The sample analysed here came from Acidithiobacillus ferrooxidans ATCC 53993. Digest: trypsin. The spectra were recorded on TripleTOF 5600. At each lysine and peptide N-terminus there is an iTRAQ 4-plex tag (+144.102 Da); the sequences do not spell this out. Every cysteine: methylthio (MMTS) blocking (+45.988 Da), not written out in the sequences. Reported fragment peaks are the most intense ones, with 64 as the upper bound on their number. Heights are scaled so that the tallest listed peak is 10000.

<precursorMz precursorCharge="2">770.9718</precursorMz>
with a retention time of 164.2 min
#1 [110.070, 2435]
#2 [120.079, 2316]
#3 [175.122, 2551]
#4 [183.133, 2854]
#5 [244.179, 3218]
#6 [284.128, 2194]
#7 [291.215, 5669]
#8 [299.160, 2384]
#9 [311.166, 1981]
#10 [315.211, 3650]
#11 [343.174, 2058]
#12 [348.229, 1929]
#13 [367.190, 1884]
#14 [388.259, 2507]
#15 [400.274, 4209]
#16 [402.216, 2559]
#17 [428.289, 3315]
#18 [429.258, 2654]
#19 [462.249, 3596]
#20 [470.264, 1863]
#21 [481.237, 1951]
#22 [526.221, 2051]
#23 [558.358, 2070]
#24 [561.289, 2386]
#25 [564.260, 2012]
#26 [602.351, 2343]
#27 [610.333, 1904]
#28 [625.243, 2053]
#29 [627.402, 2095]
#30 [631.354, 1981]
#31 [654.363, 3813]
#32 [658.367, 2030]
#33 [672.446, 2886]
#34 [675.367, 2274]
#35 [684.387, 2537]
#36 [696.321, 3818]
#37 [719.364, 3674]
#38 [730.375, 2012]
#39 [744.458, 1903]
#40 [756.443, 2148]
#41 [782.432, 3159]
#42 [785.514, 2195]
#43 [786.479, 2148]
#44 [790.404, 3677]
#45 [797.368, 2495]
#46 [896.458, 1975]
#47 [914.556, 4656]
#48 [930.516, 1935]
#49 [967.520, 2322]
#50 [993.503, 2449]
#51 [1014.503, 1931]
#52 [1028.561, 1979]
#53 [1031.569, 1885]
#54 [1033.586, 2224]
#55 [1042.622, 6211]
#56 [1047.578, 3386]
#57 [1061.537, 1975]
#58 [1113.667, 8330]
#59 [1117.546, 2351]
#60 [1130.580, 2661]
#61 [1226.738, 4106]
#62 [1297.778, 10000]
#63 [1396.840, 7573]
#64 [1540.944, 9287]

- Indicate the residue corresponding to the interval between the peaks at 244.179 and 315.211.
  The separation is 71.032, consistent with alanine (A) at residue mass 71.037.

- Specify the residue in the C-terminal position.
  Residue: arginine (R).

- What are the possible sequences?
  1. VALAQELSIILAR: 99%

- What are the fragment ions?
  175.122 y1 +R
672.446 y6
785.514 y7 +L
914.556 y8 +E
1042.622 y9 +Q
1113.667 y10 +A
1226.738 y11 +L
1297.778 y12 +A
244.179 b1 +V
315.211 b2 +A
627.402 b5 +LAQ
756.443 b6 +E

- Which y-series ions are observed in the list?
  y1, y6, y7, y8, y9, y10, y11 and y12.